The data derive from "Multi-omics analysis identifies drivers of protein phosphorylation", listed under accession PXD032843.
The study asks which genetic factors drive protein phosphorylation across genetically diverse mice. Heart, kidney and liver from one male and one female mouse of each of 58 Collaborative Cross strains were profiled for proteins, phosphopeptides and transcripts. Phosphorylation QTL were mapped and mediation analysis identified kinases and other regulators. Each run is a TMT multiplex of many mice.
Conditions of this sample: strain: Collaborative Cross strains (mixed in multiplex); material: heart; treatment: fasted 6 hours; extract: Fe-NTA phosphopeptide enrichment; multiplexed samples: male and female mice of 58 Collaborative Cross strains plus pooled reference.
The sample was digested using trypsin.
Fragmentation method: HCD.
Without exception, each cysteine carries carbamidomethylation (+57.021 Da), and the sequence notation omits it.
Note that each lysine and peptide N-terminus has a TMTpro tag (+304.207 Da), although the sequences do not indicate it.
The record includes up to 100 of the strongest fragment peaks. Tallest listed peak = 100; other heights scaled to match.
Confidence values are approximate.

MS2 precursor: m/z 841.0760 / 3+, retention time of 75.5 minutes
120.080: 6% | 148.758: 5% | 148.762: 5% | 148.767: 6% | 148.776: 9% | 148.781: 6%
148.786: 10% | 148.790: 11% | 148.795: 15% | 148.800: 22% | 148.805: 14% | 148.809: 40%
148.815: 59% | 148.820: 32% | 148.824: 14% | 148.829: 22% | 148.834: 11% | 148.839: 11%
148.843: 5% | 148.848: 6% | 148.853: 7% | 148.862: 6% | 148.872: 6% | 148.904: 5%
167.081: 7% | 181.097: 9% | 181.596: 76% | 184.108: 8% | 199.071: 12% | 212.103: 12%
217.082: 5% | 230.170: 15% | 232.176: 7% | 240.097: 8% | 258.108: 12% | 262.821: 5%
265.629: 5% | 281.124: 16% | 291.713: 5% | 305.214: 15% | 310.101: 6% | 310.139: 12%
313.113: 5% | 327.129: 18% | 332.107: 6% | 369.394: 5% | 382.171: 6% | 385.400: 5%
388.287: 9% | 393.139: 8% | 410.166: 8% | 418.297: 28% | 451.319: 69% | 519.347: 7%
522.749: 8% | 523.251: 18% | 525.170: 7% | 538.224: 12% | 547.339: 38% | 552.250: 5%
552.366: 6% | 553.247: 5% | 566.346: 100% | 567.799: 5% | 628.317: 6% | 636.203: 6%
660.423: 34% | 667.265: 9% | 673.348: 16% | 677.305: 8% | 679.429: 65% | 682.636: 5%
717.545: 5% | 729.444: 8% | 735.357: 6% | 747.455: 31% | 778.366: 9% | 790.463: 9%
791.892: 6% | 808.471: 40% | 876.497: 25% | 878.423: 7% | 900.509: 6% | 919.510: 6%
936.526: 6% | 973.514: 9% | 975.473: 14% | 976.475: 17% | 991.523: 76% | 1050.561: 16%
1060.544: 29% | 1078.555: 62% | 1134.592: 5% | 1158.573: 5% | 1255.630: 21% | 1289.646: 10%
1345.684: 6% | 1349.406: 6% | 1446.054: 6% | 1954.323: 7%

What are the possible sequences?
LELSEDSPNS[Phospho]EQELDK
Est. probability: 99%

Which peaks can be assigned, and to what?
[(184.11, "internal PN-CO"), (199.07, "internal SE-H2O"), (212.10, "internal PN"), (217.08, "internal SE"), (240.10, "internal EQ-H2O"), (258.11, "internal EQ"), (305.21, "whole tag"), (332.11, "internal SED"), (418.30, "b1"), (451.32, "y1"), (519.35, "a2"), (547.34, "b2"), (566.35, "y2"), (567.80, "y7-H3PO4++"), (636.20, "internal PNS[Phospho]EQ"), (660.42, "b3"), (673.35, "y9-H3PO4++"), (679.43, "y3"), (729.44, "b4-H2O"), (747.46, "b4"), (790.46, "y4-H2O"), (808.47, "y4"), (876.50, "b5"), (919.51, "y5-NH3"), (936.53, "y5"), (973.51, "b6-H2O"), (991.52, "b6"), (1050.56, "a7"), (1060.54, "b7-H2O"), (1078.56, "b7"), (1134.59, "y7-H3PO4"), (1289.65, "b9"), (1345.68, "y9-H3PO4")]

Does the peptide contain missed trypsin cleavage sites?
There are none.

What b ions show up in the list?
b1, b2, b3, b4, b5, b6, b7 and b9.

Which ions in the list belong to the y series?
y1, y2, y3, y4 and y5.

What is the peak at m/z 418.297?
The ion at m/z 418.297 is b1, corresponding to the first residue (L), charge 1+.